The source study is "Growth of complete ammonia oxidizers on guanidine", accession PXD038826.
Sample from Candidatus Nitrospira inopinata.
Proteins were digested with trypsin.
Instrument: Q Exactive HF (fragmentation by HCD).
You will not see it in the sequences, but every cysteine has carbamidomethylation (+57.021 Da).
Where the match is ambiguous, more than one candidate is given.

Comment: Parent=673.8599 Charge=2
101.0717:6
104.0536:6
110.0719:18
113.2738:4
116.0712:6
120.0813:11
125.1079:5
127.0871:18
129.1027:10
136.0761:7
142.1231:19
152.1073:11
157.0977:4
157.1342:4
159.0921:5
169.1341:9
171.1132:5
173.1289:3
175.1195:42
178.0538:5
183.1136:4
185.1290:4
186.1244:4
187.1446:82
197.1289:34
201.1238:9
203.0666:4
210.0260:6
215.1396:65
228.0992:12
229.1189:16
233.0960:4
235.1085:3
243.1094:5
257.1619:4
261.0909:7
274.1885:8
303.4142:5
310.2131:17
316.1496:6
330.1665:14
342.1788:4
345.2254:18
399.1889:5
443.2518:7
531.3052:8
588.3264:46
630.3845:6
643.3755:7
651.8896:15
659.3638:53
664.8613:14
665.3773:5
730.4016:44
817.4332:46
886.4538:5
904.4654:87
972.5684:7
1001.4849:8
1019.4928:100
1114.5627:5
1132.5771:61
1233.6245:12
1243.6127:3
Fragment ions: imm W at 159.0921, AV internal at 171.1132, y1 at 175.1195, a2 at 187.1446, b2-H2O at 197.1289, LD-CO internal at 201.1238, DS internal at 203.0666, b2 at 215.1396, LD internal at 229.1189, y2-NH3 at 257.1619, y2 at 274.1885, b3-H2O at 310.2131, LDS internal at 316.1496, TLD internal at 330.1665, y3 at 345.2254, b4 at 443.2518, y4 at 531.3052, y5 at 588.3264, y6 at 659.3638, y7 at 730.4016, y8 at 817.4332, y9-H2O at 886.4538, y9 at 904.4654, y10-H2O at 1001.4849, y10 at 1019.4928, y11-H2O at 1114.5627, y11 at 1132.5771, y12 at 1233.6245
Candidate: LTLDSSAAGWAVR
Estimated probability: 99%
Other candidates: none close
Mass error: +4.6 ppm | Explained intensity: 75% | Bond coverage: 12 of 12 | Taxon: Candidatus Nitrospira | Precursor neutral mass: 1345.705 Da | Residues whose order the peaks leave open: none